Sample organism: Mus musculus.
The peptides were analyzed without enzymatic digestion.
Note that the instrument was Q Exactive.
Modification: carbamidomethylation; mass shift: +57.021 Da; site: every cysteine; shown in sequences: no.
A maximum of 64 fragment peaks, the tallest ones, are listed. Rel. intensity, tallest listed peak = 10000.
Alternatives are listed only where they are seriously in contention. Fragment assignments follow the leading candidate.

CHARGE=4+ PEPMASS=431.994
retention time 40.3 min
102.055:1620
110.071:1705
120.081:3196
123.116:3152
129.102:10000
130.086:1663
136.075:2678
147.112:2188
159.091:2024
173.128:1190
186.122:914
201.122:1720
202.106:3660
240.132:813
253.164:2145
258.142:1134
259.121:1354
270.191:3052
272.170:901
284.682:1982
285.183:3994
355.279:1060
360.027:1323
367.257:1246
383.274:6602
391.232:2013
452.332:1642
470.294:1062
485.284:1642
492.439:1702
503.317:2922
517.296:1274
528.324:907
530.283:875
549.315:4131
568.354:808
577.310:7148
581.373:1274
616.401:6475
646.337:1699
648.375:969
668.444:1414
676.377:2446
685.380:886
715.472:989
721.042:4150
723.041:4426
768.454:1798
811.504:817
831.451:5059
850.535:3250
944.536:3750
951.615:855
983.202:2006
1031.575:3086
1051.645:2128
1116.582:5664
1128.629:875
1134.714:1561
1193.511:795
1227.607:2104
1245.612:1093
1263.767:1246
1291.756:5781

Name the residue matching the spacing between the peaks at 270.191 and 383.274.
The interval measures 113.083 and matches leucine or isoleucine (L/I), residue mass 113.084.

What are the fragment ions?
147.112 -> y1, 517.296 -> y4, 646.337 -> y5, 831.451 -> y7, 944.536 -> y8, 530.283 -> y9^2, 1116.582 -> y10, 270.191 -> b2, 383.274 -> b3, 129.102 -> y1-18, 130.086 -> y1-17, 258.142 -> y2-17, 1227.607 -> y11-18, 253.164 -> b2-17, 648.375 -> b6-18, 355.279 -> a3, 102.055 -> immonium E

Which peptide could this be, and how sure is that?
LRLPEGDLGKEIEQK
Assignment confidence: 99%